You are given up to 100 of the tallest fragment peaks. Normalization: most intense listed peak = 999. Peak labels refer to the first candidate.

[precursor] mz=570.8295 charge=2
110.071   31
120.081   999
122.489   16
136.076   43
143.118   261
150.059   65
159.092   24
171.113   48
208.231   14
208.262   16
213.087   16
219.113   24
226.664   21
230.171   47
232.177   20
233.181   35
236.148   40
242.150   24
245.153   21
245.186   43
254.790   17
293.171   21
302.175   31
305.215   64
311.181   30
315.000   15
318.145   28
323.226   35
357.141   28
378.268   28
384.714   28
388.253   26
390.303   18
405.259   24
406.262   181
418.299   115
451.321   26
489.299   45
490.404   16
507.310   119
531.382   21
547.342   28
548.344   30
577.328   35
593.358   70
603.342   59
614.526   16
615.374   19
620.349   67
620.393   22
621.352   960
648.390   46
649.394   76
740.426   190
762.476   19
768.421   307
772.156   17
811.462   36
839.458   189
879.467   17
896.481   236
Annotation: 120.081 [F immonium]; 143.118 [GI-CO internal]; 171.113 [GI internal]; 219.113 [FA internal]; 242.150 [AGI internal]; 245.186 [y_2]; 305.215 [tag ion]; 378.268 [a_1]; 406.262 [b_1]; 489.299 [b_2-H2O]; 507.310 [b_2]; 593.358 [a_3]; 603.342 [b_3-H2O]; 621.352 [b_3]; 740.426 [a_4]; 768.421 [b_4]; 811.462 [a_5]; 839.458 [b_5]; 896.481 [b_6]
Best candidate: (tmtpro)-TTNFAGIL
Confidence: confident
Mods: a TMTpro tag on the N-terminus; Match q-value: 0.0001; Protein: Poly [ADP-ribose] polymerase 1 (PARP1, P09874); Location: 866-873; Cleavage: one end was not made by the enzyme

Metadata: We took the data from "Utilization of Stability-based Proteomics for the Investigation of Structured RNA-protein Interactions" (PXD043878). The sample under study is from Homo sapiens. The sample: strain: LNCaP; material: nuclear lysate. Proteolytic enzyme: trypsin. Precursors were fragmented using HCD; instrument: Orbitrap Exploris 480.